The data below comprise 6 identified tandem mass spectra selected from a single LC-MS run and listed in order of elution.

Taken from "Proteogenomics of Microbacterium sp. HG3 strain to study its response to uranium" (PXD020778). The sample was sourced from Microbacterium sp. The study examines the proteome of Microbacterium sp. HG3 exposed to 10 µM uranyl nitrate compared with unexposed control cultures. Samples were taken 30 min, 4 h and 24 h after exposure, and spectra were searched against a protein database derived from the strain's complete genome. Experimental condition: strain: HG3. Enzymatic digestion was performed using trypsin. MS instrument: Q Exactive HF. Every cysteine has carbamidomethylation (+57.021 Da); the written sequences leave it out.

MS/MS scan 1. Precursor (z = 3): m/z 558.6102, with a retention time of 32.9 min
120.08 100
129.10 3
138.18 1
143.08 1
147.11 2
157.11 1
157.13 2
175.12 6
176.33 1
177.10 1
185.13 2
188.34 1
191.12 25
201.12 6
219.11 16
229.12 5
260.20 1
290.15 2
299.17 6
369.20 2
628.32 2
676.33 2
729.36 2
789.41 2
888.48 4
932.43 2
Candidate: FAAADDRWLSTAHGR - high
PTMs: none | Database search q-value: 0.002
Identified fragments:
| m/z | ion |
|---|---|
| 120.08 | Imm-F |
| 143.08 | AA internal |
| 157.11 | y1-H2O |
| 175.12 | y1 |
| 191.12 | a2 |
| 201.12 | LS internal |
| 219.11 | b2 |
| 290.15 | b3 |
| 369.20 | y3 |
| 628.32 | y6 |

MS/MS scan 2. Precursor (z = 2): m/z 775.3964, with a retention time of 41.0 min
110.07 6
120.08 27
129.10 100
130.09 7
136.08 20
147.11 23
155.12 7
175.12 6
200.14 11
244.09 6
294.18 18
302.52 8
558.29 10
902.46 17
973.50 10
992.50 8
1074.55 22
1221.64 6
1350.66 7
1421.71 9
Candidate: KAEFTASGTVYTFK - very high
PTMs: none | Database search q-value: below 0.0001
Identified fragments:
| m/z | ion |
|---|---|
| 120.08 | Imm-F |
| 129.10 | y1-H2O |
| 130.09 | y1-NH3 |
| 136.08 | Imm-Y |
| 147.11 | y1 |
| 200.14 | b2 |
| 294.18 | y2 |
| 558.29 | y4 |
| 902.46 | y8 |
| 973.50 | y9 |
| 992.50 | b10 |
| 1074.55 | y10 |
| 1350.66 | y12 |
| 1421.71 | y13 |

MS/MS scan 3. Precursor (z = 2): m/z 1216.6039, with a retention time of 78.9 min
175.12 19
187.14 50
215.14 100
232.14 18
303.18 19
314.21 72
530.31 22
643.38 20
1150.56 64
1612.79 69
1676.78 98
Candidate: TLVVDLDPQSDVSTGM(+15.99)DIQVAGR - high
PTMs: oxidation on M16 | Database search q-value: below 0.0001
Identified fragments:
| m/z | ion |
|---|---|
| 175.12 | y1 |
| 187.14 | a2 |
| 215.14 | b2 |
| 232.14 | y2 |
| 303.18 | y3 |
| 314.21 | b3 |
| 530.31 | y5 |
| 643.38 | y6 |
| 1150.56 | y11 |
| 1612.79 | y16-CH4SO |
| 1676.78 | y16 |

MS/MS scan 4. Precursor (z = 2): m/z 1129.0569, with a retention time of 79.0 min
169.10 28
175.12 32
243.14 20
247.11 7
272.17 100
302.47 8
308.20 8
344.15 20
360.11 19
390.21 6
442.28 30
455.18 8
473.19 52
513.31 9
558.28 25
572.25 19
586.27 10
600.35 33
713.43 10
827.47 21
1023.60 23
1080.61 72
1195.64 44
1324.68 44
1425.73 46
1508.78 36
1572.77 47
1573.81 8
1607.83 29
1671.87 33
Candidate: IEDDIVM(+15.99)TEDGPVNLSAGIPR - very high
PTMs: oxidation on M7 | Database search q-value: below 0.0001
Identified fragments:
| m/z | ion |
|---|---|
| 175.12 | y1 |
| 243.14 | b2 |
| 247.11 | VM(+15.99) internal |
| 272.17 | y2 |
| 344.15 | DDI internal |
| 360.11 | EDD internal |
| 442.28 | y4 |
| 455.18 | b4-H2O |
| 473.19 | b4 |
| 513.31 | y5 |
| 558.28 | a5 |
| 586.27 | b5 |
| 600.35 | y6 |
| 713.43 | y7 |
| 827.47 | y8 |
| 1023.60 | y10 |
| 1080.61 | y11 |
| 1195.64 | y12 |
| 1324.68 | y13 |
| 1425.73 | y14 |
| 1508.78 | y15-CH4SO |
| 1572.77 | y15 |
| 1607.83 | y16-CH4SO |

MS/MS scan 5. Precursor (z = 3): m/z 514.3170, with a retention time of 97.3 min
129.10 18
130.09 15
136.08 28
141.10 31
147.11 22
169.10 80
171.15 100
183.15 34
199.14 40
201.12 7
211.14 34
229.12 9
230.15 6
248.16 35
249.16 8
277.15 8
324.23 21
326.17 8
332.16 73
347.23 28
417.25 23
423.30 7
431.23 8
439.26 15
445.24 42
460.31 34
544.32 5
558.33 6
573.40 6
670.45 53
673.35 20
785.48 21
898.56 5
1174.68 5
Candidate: VVPAYLLDPIIVTK - very high
PTMs: none | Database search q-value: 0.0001
Identified fragments:
| m/z | ion |
|---|---|
| 129.10 | y1-H2O |
| 130.09 | y1-NH3 |
| 136.08 | Imm-Y |
| 141.10 | PA-CO internal |
| 147.11 | y1 |
| 169.10 | PA internal |
| 171.15 | a2 |
| 183.15 | PI-CO internal |
| 199.14 | b2 |
| 201.12 | VT internal |
| 211.14 | PI internal |
| 229.12 | LD internal |
| 230.15 | y2-H2O |
| 248.16 | y2 |
| 249.16 | YL-CO internal |
| 277.15 | YL internal |
| 324.23 | PII internal |
| 326.17 | LDP internal |
| 332.16 | PAY internal |
| 347.23 | y3 |
| 423.30 | PIIV internal |
| 431.23 | VPAY internal |
| 439.26 | LLDP internal |
| 445.24 | PAYL internal |
| 460.31 | y4 |
| 558.33 | PAYLL internal |
| 573.40 | y5 |
| 670.45 | y6 |
| 673.35 | PAYLLD internal |
| 785.48 | y7 |
| 898.56 | y8 |

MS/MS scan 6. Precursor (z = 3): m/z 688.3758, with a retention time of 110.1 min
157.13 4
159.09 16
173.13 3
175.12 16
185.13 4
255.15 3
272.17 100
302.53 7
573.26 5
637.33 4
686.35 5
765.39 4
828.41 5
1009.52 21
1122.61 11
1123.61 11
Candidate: PGLDRIDLELLAALADDPR - high
PTMs: none | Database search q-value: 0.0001
Identified fragments:
| m/z | ion |
|---|---|
| 157.13 | LA-CO internal |
| 175.12 | y1 |
| 185.13 | LA internal |
| 255.15 | y2-NH3 |
| 272.17 | y2 |
| 573.26 | y5 |
| 686.35 | y6 |
| 828.41 | y8 |
| 1009.52 | b9 |
| 1122.61 | b10 |
| 1123.61 | b10 iso1 |